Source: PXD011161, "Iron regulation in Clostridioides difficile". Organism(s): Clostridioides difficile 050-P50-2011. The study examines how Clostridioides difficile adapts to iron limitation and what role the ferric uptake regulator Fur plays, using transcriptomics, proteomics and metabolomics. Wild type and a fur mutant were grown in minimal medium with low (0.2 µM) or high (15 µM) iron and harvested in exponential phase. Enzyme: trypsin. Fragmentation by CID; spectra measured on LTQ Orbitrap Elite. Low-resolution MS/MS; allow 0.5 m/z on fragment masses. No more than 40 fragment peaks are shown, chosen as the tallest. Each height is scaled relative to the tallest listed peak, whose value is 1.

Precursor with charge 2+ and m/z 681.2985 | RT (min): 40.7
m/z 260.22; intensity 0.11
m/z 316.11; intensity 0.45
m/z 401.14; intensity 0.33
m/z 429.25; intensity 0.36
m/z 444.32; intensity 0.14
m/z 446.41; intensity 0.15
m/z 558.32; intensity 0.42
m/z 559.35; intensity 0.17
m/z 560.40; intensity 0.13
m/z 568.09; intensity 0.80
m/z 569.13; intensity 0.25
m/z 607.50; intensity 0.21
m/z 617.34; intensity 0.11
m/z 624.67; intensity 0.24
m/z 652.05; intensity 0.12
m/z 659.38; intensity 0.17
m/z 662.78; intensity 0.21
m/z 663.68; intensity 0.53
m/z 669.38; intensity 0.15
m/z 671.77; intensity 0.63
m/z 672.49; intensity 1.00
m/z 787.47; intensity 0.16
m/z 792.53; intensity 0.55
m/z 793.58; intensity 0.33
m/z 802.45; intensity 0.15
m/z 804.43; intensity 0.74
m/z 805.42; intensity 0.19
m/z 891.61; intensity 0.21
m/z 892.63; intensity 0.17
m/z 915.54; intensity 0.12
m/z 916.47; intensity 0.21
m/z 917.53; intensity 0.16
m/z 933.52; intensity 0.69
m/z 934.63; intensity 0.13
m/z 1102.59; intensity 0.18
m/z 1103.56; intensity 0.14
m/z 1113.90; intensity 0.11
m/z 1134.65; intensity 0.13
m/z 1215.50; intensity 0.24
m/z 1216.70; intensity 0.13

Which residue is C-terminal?
Lysine, i.e. K.

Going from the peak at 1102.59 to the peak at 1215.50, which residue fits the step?
Here the gap is 112.91, a match for leucine or isoleucine (L/I) with its residue mass of 113.08.

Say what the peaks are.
[(260.22, "y(2)"), (316.11, "b(3)"), (429.25, "b(4)"), (446.41, "y(4)"), (558.32, "b(5)"), (559.35, "b(5) iso1"), (560.40, "y(5)"), (672.49, "precursor-H2O++"), (787.47, "y(7)-NH3"), (802.45, "b(7)"), (804.43, "y(7)"), (805.42, "y(7) iso1"), (915.54, "y(8)-H2O"), (916.47, "b(8) or y(8)-NH3"), (933.52, "y(8)"), (934.63, "y(8) iso1"), (1102.59, "b(10)"), (1103.56, "y(10)"), (1215.50, "b(11)"), (1216.70, "b(11) iso1")]

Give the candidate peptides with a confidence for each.
[-17.0265]-QM[+15.9949]GLEDENGEIK (secure)